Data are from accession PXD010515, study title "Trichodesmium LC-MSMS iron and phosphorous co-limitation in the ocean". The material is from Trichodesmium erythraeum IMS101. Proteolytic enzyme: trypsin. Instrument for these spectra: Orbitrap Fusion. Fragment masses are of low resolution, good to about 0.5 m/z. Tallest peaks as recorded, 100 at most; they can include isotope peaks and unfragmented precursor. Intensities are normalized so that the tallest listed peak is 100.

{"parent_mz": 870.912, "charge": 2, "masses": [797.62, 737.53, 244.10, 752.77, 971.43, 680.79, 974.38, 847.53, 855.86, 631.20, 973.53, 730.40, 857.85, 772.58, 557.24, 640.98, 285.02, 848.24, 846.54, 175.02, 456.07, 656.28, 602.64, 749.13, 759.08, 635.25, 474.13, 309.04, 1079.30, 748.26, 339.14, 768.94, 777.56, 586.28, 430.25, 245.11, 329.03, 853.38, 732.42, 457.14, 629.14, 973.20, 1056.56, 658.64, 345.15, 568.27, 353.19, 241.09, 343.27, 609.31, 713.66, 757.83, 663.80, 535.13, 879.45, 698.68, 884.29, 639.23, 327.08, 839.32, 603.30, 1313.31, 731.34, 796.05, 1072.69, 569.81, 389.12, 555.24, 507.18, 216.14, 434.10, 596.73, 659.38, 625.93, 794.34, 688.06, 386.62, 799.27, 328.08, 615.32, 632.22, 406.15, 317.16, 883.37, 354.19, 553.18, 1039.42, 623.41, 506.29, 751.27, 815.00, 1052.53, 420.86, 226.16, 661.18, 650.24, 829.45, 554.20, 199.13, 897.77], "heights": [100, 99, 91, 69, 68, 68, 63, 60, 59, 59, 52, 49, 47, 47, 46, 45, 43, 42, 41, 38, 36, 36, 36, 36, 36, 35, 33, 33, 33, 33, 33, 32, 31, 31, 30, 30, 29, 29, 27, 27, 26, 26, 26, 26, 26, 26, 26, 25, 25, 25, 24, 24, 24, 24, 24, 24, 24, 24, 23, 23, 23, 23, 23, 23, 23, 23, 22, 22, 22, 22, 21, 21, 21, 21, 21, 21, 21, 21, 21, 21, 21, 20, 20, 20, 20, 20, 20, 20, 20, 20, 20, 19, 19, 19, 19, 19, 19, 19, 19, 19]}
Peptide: ESQEFM[+15.9949]PQLYEVPK [99%]
Theoretical neutral mass: 1739.8076 Da | Share of listed intensity explained: 14% | Backbone bonds with an ion: 7 of 13 | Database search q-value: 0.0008 | Source protein: Putative signal transduction protein with Nacht domain (Tery_2632, Q111J7) | Residues: 225-238 | Organism: Trichodesmium erythraeum | Observed mass: 1739.809 Da
Annotation: 244.10 is y2 | 973.53 is y8 | 456.07 is b4-H2O | 635.25 is y5 | 474.13 is b4 | 748.26 is y6 | 345.15 is b3 | 343.27 is y3 | 327.08 is b3-H2O | 603.30 is b5-H2O | 317.16 is a3 | 751.27 is b6-NH3 | 226.16 is y2-H2O | 199.13 is b2-H2O